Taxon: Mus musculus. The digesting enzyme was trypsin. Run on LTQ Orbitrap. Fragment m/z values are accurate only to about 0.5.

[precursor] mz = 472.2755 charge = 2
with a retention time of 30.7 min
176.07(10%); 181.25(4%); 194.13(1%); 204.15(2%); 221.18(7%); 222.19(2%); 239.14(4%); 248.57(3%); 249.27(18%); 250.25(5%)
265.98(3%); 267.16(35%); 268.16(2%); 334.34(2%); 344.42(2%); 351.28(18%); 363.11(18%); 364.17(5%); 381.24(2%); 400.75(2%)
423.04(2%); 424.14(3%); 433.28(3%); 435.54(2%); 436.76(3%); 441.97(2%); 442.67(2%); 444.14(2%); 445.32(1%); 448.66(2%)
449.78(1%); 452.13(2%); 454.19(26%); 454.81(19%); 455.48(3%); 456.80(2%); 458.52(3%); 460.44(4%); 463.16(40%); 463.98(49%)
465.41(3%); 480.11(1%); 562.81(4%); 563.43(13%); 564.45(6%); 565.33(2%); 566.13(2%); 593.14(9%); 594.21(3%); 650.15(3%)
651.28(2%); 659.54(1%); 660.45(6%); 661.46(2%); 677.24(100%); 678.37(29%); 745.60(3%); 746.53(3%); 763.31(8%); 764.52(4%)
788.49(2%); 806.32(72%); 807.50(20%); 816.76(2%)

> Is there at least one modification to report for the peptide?
Yes. Modification(s): a heavy SILAC label on R8.

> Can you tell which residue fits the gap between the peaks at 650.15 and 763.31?
The gap amounts to 113.16; the matching residue is leucine or isoleucine (L/I) at residue mass 113.08.

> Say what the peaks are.
y1 +R(+6) = 181.25, y3 +GI = 351.28, y5 +VI = 563.43, y6 +N = 677.24, y7 +E = 806.32, b2 +HE = 267.16, b5 +NVI = 593.14, b6 +G = 650.15, b7 +I = 763.31, b3-H2O = 363.11, a2 = 239.14, precursor-H2O(2+) = 463.16, y5 M+1 = 564.45, b5 M+1 = 594.21, y6 M+1 = 678.37, y7 M+1 = 807.50

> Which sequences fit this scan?
HENVIGIR(+6) (confident, 99%)